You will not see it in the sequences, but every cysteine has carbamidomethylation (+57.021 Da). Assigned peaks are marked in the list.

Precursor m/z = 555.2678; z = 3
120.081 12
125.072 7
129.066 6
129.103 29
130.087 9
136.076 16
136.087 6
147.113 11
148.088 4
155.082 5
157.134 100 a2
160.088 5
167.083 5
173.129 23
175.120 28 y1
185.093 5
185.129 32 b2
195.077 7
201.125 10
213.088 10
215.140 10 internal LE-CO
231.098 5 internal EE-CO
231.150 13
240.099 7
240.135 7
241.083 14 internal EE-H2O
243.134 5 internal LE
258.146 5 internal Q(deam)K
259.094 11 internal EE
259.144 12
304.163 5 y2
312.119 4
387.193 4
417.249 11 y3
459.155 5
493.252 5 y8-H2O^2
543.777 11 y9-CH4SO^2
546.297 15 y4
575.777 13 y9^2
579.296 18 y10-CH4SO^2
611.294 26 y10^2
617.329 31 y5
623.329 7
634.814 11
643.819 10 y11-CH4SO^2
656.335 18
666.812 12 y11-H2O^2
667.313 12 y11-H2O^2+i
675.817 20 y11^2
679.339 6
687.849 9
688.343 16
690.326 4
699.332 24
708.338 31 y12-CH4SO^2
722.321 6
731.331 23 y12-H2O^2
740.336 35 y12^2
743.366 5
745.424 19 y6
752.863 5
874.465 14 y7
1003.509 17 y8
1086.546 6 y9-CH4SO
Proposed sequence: ALEEAM(ox)EQ(deam)KAELER (prob. 99%)
Chemical formula: C68H114N18O28S
Calculated mass: 1662.7771 Da
Share of listed intensity explained: 62%
Order taken from the database: A1-L2

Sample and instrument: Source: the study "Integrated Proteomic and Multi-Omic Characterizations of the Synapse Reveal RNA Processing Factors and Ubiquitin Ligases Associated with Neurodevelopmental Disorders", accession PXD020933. Species in the dataset: Homo sapiens and Mus musculus. Digest: trypsin. How were the spectra acquired? On Q Exactive, using HCD.